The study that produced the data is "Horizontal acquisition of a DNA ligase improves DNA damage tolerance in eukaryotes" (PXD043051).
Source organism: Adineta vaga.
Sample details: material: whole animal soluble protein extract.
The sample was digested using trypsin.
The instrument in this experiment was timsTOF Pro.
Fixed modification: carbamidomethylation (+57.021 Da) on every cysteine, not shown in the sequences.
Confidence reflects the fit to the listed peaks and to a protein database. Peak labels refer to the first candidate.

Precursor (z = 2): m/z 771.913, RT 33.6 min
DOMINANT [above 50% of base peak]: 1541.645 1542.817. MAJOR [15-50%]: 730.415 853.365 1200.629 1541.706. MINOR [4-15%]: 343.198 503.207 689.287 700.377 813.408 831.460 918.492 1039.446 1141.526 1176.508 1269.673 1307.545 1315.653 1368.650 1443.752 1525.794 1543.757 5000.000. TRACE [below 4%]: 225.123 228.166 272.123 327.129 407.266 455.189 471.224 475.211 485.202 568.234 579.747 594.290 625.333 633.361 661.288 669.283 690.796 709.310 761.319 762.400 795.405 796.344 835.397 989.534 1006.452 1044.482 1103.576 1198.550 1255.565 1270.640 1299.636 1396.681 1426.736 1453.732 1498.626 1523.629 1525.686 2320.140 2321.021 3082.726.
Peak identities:
* 327.129 = int(DPN)
* 343.198 = b3
* 407.266 = y3
* 471.224 = int(PPEF)
* 625.333 = b6
* 633.361 = y5
* 730.415 = y6
* 795.405 = b8-H2O
* 813.408 = b8
* 831.460 = y7
* 918.492 = y8
* 989.534 = y9
* 1103.576 = y10
* 1200.629 = y11
* 1315.653 = y12
* 1426.736 = y13-NH3
* 1443.752 = y13
* 1542.817 = prec
Candidate: VKDPNASTPPEFLK
Conf.: 99%
Modifications: none | Chemical formula: C70H111N17O22 | Monoisotopic mass: 1541.8090 Da | Measured neutral mass: 1541.811 Da